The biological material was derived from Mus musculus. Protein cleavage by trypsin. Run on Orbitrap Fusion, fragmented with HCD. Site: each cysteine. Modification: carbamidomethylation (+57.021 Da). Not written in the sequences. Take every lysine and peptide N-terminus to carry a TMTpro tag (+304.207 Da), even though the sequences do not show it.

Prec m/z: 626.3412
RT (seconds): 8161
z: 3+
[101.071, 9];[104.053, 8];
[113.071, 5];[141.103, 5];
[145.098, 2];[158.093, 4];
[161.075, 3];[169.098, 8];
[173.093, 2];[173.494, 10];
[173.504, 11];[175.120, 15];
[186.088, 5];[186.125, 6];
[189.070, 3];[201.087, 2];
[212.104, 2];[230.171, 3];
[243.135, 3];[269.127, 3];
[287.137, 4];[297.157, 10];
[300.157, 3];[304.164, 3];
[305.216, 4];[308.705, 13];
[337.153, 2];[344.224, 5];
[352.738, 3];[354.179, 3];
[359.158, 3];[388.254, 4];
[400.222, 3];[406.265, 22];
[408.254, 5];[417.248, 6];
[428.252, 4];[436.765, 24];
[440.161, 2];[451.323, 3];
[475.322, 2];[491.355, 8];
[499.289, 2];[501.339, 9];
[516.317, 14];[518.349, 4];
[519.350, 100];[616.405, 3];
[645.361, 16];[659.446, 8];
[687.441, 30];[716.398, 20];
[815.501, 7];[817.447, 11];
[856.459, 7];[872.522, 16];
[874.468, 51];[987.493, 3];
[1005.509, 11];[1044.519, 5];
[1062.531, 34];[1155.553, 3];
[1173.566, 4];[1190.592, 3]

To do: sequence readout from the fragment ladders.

Neutral precursor mass: 1876.002 Da, from m/z 626.3412 at charge 3+.

y ions in order from the C-terminus, measured from water plus a proton (19.018):
y1 175.120: +156.102 = R
y2 304.164: +129.044 = E
y3 417.248: +113.084 = L/I
y4 516.317: +99.069 = V
y5 645.361: +129.044 = E
y6 716.398: +71.037 = A
y7 817.447: +101.049 = T
y8 874.468: +57.021 = G
y9 1005.509: +131.041 = M
y10 1062.531: +57.022 = G
y11 1190.592: +128.061 = Q
Beyond the last y ion, up to the whole peptide (MH+): 686.42 = an unread stretch

From the N-terminus, the b series, with one proton (1.007) as its origin:
b1 406.265: +405.258 = T with the terminal +304.21
b2 519.350: +113.085 = L/I
b3 616.405: +97.055 = P
b4 687.441: +71.036 = A
b5 815.501: +128.060 = Q
b6 872.522: +57.021 = G

Record: peptide TLPAQGMGTAEVLER, matched; mass 1876.005 Da, calculated. These steps cannot tell L from I.

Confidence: near certain
Peak identities: 175.120 y1, 304.164 y2, 417.248 y3, 516.317 y4, 645.361 y5, 716.398 y6, 817.447 y7, 874.468 y8, 1005.509 y9, 1062.531 y10, 1190.592 y11, 406.265 b1, 519.350 b2, 616.405 b3, 687.441 b4, 815.501 b5, 872.522 b6, 158.093 y1-17, 287.137 y2-17, 400.222 y3-17, 499.289 y4-17, 856.459 y8-18, 987.493 y9-18, 1044.519 y10-18, 1173.566 y11-17, 501.339 b2-18, 491.355 a2, 659.446 a4, 141.103 PA-28 internal, 145.098 TA-28 internal, 161.075 GM-28 internal, 169.098 PA internal, 173.093 TA internal, 186.088 QG internal, 189.070 GM internal, 201.087 AE internal, 243.135 LE internal, 297.157 PAQ internal, 300.157 AEV internal, 354.179 PAQG internal, 359.158 GTAE internal, 101.071 immonium Q, 104.053 immonium M, 305.216 intact tag